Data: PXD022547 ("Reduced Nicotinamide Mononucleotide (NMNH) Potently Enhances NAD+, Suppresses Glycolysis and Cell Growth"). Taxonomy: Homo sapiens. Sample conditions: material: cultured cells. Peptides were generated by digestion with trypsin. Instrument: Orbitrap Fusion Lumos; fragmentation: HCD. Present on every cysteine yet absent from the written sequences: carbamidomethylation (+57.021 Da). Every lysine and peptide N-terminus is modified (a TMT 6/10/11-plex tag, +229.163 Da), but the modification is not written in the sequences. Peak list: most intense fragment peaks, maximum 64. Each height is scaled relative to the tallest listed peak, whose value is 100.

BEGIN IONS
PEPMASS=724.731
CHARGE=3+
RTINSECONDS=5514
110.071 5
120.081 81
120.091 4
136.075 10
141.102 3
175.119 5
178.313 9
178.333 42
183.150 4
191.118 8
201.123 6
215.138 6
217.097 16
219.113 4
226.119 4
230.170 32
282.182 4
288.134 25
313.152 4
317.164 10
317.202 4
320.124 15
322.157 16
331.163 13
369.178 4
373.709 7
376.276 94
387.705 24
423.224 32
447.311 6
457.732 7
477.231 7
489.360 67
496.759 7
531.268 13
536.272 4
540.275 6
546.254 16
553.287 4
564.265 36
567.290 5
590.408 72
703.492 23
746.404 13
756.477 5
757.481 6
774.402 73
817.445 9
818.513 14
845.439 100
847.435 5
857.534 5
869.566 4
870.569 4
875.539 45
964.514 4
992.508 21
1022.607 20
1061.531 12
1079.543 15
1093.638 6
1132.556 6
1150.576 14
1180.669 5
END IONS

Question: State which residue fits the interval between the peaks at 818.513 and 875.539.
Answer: That is a gap of 57.026, so it matches glycine (G) (residue mass 57.021).

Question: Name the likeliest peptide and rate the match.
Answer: SCSPLAFSAFGDLTIK
Conf.: confident, 99%

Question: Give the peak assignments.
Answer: 120.081: imm(F), 191.118: int(AF-CO), 215.138: int(LT), 219.113: int(AF), 230.170: cleaved tag, 282.182: int(PLA), 317.202: b1, 320.124: int(FGD), 376.276: y1, 477.231: b2, 489.360: y2, 536.272: a3, 546.254: b3-H2O, 564.265: b3, 590.408: y3, 703.492: y4, 746.404: a5, 774.402: b5, 817.445: a6, 818.513: y5, 845.439: b6, 857.534: y6-H2O, 875.539: y6, 964.514: a7, 992.508: b7, 1022.607: y7, 1061.531: b8-H2O, 1079.543: b8, 1093.638: y8, 1132.556: b9-H2O, 1150.576: b9, 1180.669: y9

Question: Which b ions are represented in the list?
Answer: b1, b2, b3, b5, b6, b7, b8 and b9.

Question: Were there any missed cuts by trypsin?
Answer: There are none.

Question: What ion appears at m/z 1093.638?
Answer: Assignment for m/z 1093.638: y8, i.e. the last 8 residues (AFGDLTIK), charge 1+.

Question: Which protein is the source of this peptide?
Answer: Multivesicular body subunit 12A (MVB12A, Q96EY5), residues 230 to 245.